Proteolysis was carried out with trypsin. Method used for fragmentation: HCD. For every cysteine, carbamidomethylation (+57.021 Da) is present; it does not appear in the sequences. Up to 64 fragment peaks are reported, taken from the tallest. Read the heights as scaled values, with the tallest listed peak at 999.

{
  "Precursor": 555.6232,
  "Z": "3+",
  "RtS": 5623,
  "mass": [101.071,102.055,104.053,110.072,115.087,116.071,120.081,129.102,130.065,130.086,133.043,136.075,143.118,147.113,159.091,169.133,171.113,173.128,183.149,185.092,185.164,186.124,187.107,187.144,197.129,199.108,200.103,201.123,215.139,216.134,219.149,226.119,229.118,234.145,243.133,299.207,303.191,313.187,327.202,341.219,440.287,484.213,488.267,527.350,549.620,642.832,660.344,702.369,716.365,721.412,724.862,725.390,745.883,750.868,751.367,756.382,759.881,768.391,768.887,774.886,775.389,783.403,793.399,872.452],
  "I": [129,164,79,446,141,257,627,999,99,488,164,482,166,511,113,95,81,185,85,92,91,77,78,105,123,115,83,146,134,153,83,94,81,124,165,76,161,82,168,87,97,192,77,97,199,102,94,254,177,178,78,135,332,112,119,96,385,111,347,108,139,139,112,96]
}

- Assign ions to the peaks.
  immonium F at 120.081; y1-H2O at 129.102; y1-NH3 at 130.086; immonium C(cam) at 133.043; immonium Y at 136.075; y1 at 147.113; a2 at 173.128; b2 at 201.123; y2-H2O at 216.134; y2 at 234.145; parent-H2O³⁺ at 549.620; b10²⁺ at 642.832; b11²⁺ at 716.365; y6 at 725.390; b12-H2O²⁺ at 750.868; b12-NH3²⁺ at 751.367; b12²⁺ at 759.881; y12-NH3²⁺ at 774.886; b6-H2O at 775.389; y12²⁺ at 783.403; b6 at 793.399; y7 at 872.452

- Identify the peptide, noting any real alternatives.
  VTRYLCFTRSFSK
Conf.: 0.99

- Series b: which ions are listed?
  b2, b6, b10, b11 and b12.

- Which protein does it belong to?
  Multivesicular body subunit 12B (MVB12B, Q9H7P6), residues 90 to 102.

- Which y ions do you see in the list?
  y1, y2, y6, y7 and y12.

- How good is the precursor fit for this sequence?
  Expected m/z 555.6241; deviation -1.6 ppm.